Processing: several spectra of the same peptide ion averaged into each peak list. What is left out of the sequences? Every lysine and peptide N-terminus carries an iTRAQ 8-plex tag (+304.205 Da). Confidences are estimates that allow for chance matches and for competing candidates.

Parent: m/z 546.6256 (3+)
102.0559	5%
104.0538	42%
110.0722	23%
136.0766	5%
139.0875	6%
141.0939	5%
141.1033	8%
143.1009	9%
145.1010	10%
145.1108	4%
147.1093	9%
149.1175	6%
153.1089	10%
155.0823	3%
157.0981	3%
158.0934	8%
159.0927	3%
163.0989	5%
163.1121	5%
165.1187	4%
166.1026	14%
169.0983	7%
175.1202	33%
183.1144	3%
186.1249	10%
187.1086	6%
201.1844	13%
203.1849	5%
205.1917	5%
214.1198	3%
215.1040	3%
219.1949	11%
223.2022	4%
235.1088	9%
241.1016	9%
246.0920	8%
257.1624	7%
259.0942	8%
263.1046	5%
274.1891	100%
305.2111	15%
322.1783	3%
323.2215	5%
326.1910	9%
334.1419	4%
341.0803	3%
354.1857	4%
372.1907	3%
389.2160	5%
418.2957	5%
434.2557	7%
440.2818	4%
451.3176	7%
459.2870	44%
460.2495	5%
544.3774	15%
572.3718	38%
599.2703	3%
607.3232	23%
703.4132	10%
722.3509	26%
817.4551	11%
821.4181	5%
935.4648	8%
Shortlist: {"PGLMNVDFADVR": 0.99}
PTMs: only the fixed ones; Calculated monoisotopic mass: 1636.8550 Da; Share of listed intensity explained: 64%; Bond coverage: 10 of 11; Species: Escherichia coli
Annotated peaks:
175.1202	y1
274.1891	y2
389.2160	y3
460.2495	y4
607.3232	y5
722.3509	y6
821.4181	y7
935.4648	y8
459.2870	b2
572.3718	b3
703.4132	b4
817.4551	b5
158.0934	y1-NH3
257.1624	y2-NH3
372.1907	y3-NH3
544.3774	a3
186.1249	internal-NV-CO
187.1086	internal-VD-CO
214.1198	internal-NV
215.1040	internal-VD
235.1088	internal-DF-CO
246.0920	internal-MN
263.1046	internal-DF
334.1419	internal-DFA
104.0538	imm(M)
305.2111	cleaved tag

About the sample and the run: This sample is of Escherichia coli origin. Fragmentation by HCD.